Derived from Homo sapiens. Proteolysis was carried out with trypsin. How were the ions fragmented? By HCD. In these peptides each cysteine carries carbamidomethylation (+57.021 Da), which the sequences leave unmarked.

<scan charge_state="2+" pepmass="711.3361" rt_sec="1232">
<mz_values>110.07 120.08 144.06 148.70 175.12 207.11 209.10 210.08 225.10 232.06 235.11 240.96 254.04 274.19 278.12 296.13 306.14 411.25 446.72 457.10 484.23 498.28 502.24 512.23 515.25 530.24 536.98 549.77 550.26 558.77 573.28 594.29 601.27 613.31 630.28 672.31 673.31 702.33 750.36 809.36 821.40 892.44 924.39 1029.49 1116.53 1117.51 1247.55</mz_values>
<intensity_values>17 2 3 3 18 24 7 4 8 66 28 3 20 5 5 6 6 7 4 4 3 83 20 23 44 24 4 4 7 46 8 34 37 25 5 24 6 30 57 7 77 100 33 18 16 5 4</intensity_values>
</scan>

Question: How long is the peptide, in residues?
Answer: 13 residues long.

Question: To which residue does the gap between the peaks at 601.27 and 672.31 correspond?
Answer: The gap equals 71.04 and corresponds to alanine (A), which has a residue mass of 71.04.

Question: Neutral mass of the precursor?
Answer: That works out to 1420.658 Da: (m/z − 1.00728) × 2.

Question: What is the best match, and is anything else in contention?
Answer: SFASHAAHDSHVR - high

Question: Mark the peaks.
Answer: {"imm. H": 110.07, "imm. F": 120.08, "y1": 175.12, "a2": 207.11, "int(HA)": 209.10, "int(SH)": 225.10, "b2": 235.11, "y2": 274.19, "int(ASH-H2O)": 278.12, "int(ASH)": 296.13, "b3": 306.14, "y3": 411.25, "y8++": 446.72, "y4": 498.28, "a5": 502.24, "b5-H2O": 512.23, "y9++": 515.25, "b5": 530.24, "y10-H2O++": 549.77, "y10++": 558.77, "a6": 573.28, "y11++": 594.29, "b6": 601.27, "y5": 613.31, "b7": 672.31, "precursor-H2O++": 702.33, "y6": 750.36, "y7": 821.40, "y8": 892.44, "b9": 924.39, "y9": 1029.49, "y10": 1116.53, "b12": 1247.55}

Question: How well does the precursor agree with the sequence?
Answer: The expected m/z is 711.3371, making the error -1.4 ppm.

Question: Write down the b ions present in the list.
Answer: b2, b3, b5, b6, b7, b9 and b12.

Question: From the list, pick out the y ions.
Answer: y1, y2, y3, y4, y5, y6, y7, y8, y9, y10 and y11.

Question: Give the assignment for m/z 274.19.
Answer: That's y2 at m/z 274.19, in other words the last 2 residues (VR), charge 1+.